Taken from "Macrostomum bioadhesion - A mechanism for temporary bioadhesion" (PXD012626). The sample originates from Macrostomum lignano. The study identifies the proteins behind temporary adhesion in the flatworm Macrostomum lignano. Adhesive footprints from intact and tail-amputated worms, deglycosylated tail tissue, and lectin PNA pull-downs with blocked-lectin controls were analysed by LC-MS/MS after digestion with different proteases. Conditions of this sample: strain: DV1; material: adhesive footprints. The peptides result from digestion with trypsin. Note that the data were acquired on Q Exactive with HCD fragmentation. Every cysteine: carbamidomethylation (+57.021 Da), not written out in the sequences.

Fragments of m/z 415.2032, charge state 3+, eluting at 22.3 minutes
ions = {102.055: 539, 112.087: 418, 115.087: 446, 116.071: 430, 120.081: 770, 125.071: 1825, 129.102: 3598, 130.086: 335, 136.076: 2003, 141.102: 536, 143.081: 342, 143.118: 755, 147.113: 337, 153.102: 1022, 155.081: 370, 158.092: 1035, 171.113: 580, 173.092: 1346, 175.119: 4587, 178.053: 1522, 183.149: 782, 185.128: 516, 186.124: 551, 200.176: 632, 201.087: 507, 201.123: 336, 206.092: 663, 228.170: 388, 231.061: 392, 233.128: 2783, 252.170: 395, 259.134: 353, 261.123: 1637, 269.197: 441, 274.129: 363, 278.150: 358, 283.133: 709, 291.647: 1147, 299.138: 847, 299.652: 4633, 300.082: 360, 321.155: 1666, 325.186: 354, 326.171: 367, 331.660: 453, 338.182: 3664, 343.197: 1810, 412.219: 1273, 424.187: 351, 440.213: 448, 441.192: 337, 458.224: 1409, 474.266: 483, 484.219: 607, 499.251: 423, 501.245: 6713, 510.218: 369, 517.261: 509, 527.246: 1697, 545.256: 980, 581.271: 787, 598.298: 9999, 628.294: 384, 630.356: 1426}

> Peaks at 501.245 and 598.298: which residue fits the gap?
The distance between the peaks is 97.053, which fits the residue mass of proline (P), 97.053.

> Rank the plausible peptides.
KVDDSTPYYR - 99%

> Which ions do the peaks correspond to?
112.087 (immonium R-NH3), 136.076 (immonium Y), 158.092 (y1-NH3), 175.119 (y1), 200.176 (a2), 228.170 (b2), 231.061 (DD internal), 233.128 (PY-CO internal), 261.123 (PY internal), 299.652 (y4++), 321.155 (y2-NH3), 325.186 (b3-H2O), 326.171 (b3-NH3), 338.182 (y2), 343.197 (b3), 424.187 (PYY internal), 440.213 (b4-H2O), 441.192 (b4-NH3), 458.224 (b4), 484.219 (y3-NH3), 501.245 (y3), 517.261 (a5), 527.246 (b5-H2O), 545.256 (b5), 581.271 (y4-NH3), 598.298 (y4), 628.294 (b6-H2O)

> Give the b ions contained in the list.
b2, b3, b4 and b5.